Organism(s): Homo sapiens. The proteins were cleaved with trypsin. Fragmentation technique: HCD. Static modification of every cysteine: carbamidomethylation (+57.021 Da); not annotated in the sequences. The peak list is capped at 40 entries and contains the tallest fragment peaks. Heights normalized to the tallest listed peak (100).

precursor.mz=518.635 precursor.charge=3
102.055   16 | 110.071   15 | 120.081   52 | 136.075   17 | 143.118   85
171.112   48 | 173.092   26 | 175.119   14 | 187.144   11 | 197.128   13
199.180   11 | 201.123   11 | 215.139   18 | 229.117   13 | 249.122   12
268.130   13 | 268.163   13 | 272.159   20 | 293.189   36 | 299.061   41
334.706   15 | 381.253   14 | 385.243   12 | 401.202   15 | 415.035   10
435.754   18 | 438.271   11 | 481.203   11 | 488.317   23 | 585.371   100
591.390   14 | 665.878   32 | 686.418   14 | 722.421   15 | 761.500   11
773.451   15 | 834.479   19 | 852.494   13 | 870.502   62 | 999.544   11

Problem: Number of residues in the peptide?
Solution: Peptide length = 15 residues.

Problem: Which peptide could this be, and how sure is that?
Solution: GIITAVEPSTPTVLR [very strong]

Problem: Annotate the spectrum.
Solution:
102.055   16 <imm(E)> | 110.071   15 <n/a> | 120.081   52 <n/a> | 136.075   17 <n/a> | 143.118   85 <a2>
171.112   48 <b2> | 173.092   26 <TA internal> | 175.119   14 <y1> | 187.144   11 <IT-CO internal> | 197.128   13 <IT-H2O internal>
199.180   11 <n/a> | 201.123   11 <TV internal> | 215.139   18 <IT internal> | 229.117   13 <VE internal> | 249.122   12 <n/a>
268.130   13 <n/a> | 268.163   13 <n/a> | 272.159   20 <TAV internal> | 293.189   36 <y5^2> | 299.061   41 <n/a>
334.706   15 <y6-H2O^2> | 381.253   14 <n/a> | 385.243   12 <b4> | 401.202   15 <TAVE internal> | 415.035   10 <n/a>
435.754   18 <y8^2> | 438.271   11 <b5-H2O> | 481.203   11 <n/a> | 488.317   23 <y4> | 585.371   100 <y5>
591.390   14 <n/a> | 665.878   32 <n/a> | 686.418   14 <y6> | 722.421   15 <n/a> | 761.500   11 <n/a>
773.451   15 <y7> | 834.479   19 <n/a> | 852.494   13 <y8-H2O> | 870.502   62 <y8> | 999.544   11 <y9>

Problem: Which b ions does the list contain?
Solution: b2 and b4.

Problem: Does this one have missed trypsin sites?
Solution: None present.